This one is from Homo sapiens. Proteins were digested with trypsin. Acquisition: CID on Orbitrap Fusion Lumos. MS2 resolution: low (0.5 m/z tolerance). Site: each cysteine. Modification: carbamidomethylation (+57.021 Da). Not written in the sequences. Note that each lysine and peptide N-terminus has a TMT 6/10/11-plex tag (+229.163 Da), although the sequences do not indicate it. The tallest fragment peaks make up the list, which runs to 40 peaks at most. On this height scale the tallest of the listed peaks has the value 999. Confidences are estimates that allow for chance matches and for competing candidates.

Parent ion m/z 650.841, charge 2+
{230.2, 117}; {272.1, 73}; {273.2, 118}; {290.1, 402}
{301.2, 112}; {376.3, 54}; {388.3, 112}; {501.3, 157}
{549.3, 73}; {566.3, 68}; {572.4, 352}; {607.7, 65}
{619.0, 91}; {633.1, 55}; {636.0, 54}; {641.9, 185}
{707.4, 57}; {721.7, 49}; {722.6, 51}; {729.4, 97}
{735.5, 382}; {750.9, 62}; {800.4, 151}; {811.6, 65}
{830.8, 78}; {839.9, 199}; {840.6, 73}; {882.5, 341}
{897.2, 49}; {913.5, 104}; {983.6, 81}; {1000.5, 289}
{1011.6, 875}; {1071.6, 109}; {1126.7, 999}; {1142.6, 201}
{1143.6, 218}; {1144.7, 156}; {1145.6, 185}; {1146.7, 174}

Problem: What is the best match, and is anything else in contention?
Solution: ASLAYFEDR (prob. 0.99)

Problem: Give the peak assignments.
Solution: 1126.7 [b8], 1011.6 [b7], 290.1 [y2], 735.5 [b5], 572.4 [b4], 882.5 [b6], 1000.5 [y8], 641.9 [p-H2O++], 501.3 [b3], 800.4 [y6], 273.2 [y2-NH3 or a1], 301.2 [b1], 388.3 [b2], 913.5 [y7], 729.4 [y5], 983.6 [a7], 272.1 [y2-H2O], 549.3 [y4-NH3], 566.3 [y4], 707.4 [a5]

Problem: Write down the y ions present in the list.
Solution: y2, y4, y5, y6, y7 and y8.

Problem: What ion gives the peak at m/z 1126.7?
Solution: At m/z 1126.7: b8, corresponding to the first 8 residues (ASLAYFED), charge 1+.